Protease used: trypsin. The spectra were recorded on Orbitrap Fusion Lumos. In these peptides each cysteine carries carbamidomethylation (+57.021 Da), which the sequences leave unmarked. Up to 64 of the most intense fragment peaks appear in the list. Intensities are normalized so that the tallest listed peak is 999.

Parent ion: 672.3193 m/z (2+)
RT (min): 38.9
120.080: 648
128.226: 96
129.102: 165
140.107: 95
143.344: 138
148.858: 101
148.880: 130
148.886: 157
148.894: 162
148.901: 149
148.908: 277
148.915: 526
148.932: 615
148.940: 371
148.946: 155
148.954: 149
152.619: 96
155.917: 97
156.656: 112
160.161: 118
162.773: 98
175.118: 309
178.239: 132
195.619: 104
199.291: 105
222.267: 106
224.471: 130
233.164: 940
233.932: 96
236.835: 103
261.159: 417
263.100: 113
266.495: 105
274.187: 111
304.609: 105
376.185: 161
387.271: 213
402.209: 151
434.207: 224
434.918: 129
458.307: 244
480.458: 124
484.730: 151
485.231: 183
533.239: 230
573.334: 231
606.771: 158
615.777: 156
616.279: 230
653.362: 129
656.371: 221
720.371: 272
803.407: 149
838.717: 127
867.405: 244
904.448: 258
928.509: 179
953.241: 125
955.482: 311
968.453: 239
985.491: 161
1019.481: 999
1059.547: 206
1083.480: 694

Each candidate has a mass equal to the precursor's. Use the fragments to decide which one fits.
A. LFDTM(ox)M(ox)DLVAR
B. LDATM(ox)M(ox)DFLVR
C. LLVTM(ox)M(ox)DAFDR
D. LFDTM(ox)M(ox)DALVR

Candidate D, LFDTM(ox)M(ox)DALVR.

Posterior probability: 99%
Ions assigned:
175.118	y1
274.187	y2
387.271	y3
458.307	y4
573.334	y5
720.371	y6
867.405	y7
434.207	y7++
968.453	y8
484.730	y8++
1083.480	y9
615.777	y10++
261.159	b2
376.185	b3
656.371	y6-CH4SO
803.407	y7-CH4SO
402.209	y7-CH4SO++
904.448	y8-CH4SO
1019.481	y9-CH4SO
533.239	y9-H2O++
606.771	y10-H2O++
233.164	a2
120.080	imm(F)
485.231	y8++ 13C
616.279	y10++ 13C